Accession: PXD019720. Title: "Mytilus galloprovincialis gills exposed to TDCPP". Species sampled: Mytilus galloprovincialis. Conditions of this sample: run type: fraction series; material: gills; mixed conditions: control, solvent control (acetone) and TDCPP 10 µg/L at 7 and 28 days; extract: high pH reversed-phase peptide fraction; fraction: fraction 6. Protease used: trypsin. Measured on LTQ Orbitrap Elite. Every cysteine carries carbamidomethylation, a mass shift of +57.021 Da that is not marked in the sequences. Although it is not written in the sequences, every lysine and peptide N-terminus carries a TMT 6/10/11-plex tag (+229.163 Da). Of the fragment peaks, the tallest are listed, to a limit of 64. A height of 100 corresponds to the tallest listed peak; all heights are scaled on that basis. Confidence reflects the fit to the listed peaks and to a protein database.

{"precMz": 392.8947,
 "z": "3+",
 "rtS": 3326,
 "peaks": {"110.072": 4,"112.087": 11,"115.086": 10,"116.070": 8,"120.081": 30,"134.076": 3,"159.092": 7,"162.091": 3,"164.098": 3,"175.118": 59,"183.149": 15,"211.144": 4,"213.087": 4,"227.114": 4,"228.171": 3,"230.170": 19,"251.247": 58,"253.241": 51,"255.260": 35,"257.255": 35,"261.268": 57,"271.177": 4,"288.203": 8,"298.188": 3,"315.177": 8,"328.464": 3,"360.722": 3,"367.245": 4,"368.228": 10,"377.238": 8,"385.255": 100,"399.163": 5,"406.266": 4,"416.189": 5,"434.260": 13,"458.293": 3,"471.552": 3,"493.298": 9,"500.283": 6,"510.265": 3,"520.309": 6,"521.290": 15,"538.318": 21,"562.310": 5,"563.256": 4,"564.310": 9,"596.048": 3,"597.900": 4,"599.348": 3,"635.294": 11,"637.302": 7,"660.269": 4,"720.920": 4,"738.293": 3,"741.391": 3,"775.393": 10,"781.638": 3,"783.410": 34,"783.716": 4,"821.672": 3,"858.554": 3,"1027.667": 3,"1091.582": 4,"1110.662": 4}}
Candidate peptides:
#1 FGSRDPIR (confidence 99%)
Mods: only the fixed ones; Chemical formula: C49[13C]4H86N15[15N]O14; Calculated monoisotopic mass: 1175.6614 Da; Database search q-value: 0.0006; Source protein: Alpha-1,4 glucan phosphorylase (MGAL_10B047227, A0A8B6CW94); Measured neutral mass: 1175.662 Da
Labelled peaks: R-NH3 immonium (112.087) | F immonium (120.081) | y1 (175.118) | cleaved tag (230.170) | y2-NH3 (271.177) | y2 (288.203) | y3-H2O (367.245) | y3-NH3 (368.228) | b1 (377.238) | y3 (385.255) | a2 (406.266) | GSRD internal (416.189) | b2 (434.260) | a3 (493.298) | y4 (500.283) | b3 (521.290) | b5-NH3 (775.393) | y7-NH3 (783.410)